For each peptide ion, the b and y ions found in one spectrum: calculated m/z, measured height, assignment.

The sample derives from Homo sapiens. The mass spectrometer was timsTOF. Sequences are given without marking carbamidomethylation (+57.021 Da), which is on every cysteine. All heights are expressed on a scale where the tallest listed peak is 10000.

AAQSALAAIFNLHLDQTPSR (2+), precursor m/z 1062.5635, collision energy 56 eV
359.204;3984 = y3
429.209;5508 = b5
542.293;3406 = b6
588.310;5654 = y5
613.330;3550 = b7
684.367;10000 = b8
703.337;2754 = y6
797.452;3767 = b9
953.480;5146 = y8
1066.564;2827 = y9
1180.607;9927 = y10
1327.675;2319 = y11
1440.759;4275 = y12
1511.797;2681 = y13

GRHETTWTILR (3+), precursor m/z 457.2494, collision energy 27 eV
214.130;5854 = b2
288.203;4451 = y2
291.143;3962 = b5(2+)
341.667;6831 = b6(2+)
351.189;8901 = b3
401.287;7866 = y3
480.231;5303 = b4
502.335;10000 = y4
581.279;4146 = b5
656.860;3477 = y10(2+)
682.327;6099 = b6
688.414;9268 = y5
789.462;2866 = y6
868.406;3171 = b7
890.509;6768 = y7

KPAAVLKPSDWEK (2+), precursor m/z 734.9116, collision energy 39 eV
368.229;4111 = b4
462.235;2991 = y3
467.298;7852 = b5
580.382;7759 = b6
664.294;8223 = y5
708.477;10000 = b7
761.346;8413 = y6
889.441;5420 = y7
1002.525;4580 = y8
1101.594;2803 = y9
1243.668;841 = y11
1340.721;4580 = y12

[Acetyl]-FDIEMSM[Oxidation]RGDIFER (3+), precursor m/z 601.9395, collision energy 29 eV
304.162;1215 = y2
446.735;1171 = y7(2+)
451.230;10000 = y3
520.253;1394 = y8(2+)
563.239;714 = b9(2+)
564.314;7583 = y4
629.289;301 = y10(2+)
678.280;424 = b5
679.341;7324 = y5
736.362;847 = y6
750.353;914 = y12(2+)
815.350;558 = b13(2+)
892.464;1070 = y7
1039.499;624 = y8

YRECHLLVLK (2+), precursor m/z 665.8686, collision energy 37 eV
260.197;8267 = y2
359.265;5508 = y3
472.349;10000 = y4
585.433;8569 = y5
609.245;8164 = b4
746.304;5508 = b5
859.388;4082 = b6
972.472;3774 = b7
1011.566;4185 = y8
1071.540;3877 = b8
1184.625;3774 = b9

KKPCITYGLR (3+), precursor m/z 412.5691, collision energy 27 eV
254.648;3274 = y4(2+)
257.197;3311 = b2
288.203;2266 = y2
345.224;10000 = y3
364.710;3022 = b6(2+)
490.255;2878 = y8(2+)
508.288;7373 = y4
514.281;3633 = b4
609.336;3022 = y5
627.365;2771 = b5
722.420;2446 = y6
728.412;1007 = b6
882.450;1259 = y7
979.503;1187 = y8

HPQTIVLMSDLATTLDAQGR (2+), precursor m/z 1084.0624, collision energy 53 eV
431.236;7998 = y4
577.309;4841 = b5
676.378;5054 = b6
760.395;10000 = y7
789.462;8213 = b7
861.442;3894 = y8
920.502;4736 = b8
932.480;2211 = y9
1378.663;6528 = y13

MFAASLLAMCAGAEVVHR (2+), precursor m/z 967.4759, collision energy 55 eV
279.116;4812 = b2
312.178;6226 = y2
350.153;8584 = b3
421.190;4150 = b4
510.315;9341 = y4
621.307;3113 = b6
639.357;1887 = y5
710.394;8491 = y6
767.416;7734 = y7
838.453;10000 = y8
998.484;4150 = y9
1129.524;1792 = y10
1200.561;6318 = y11
1313.645;4905 = y12
1426.729;4341 = y13
1513.761;3867 = y14

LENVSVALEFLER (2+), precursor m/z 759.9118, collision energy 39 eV
243.134;4795 = b2
357.177;10000 = b3
456.245;2296 = b4
543.277;4031 = b5
564.314;1990 = y4
693.357;2397 = y5
713.383;1786 = b7
806.441;3979 = y6
877.478;1174 = y7
976.546;3315 = y8
1063.578;2041 = y9
1162.647;561 = y10
1276.690;459 = y11

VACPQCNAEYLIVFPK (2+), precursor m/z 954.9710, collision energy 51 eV
331.143;6587 = b3
391.234;10000 = y3
428.196;7295 = b4
490.302;4236 = y4
556.255;6821 = b5
603.386;8115 = y5
716.471;3882 = y6
830.328;5176 = b7
879.534;1177 = y7
1008.576;7178 = y8
1079.614;2471 = y9
1193.471;6943 = b10
1193.656;5649 = y10
1419.640;1294 = b12

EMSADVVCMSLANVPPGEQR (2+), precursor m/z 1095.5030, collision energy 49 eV
261.090;2646 = b2
534.186;3040 = b5
586.294;3088 = y5
633.255;3726 = b6
683.347;10000 = y6
732.323;441 = b7
896.458;3970 = y8
967.496;4509 = y9
1023.394;2157 = b9
1080.580;1520 = y10
1167.612;1078 = y11
1223.510;4119 = b11
1298.652;2695 = y12
1507.659;2598 = b14

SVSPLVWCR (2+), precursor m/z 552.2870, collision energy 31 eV
274.140;5854 = b3
335.150;4146 = y2
521.229;10000 = y3
620.297;7827 = y4
733.381;8159 = y5
769.424;3882 = b7
830.434;5591 = y6
917.466;6709 = y7
1016.535;658 = y8

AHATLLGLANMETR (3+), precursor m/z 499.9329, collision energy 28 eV
276.167;3130 = y2
280.140;5303 = b3
381.188;8521 = b4
494.272;8696 = b5
536.250;10000 = y4
650.293;5303 = y5
664.378;6089 = b7
721.330;5825 = y6
891.435;6694 = y8

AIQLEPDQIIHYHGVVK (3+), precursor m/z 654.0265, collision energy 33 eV
313.187;10000 = b3
402.271;8809 = y4
420.230;9521 = y7(2+)
539.330;8452 = y5
555.314;8213 = b5
597.343;5835 = y10(2+)
654.857;1071 = y11(2+)
702.393;5356 = y6
703.383;9287 = y12(2+)
824.446;6665 = y14(2+)
839.452;1071 = y7
888.476;7856 = y15(2+)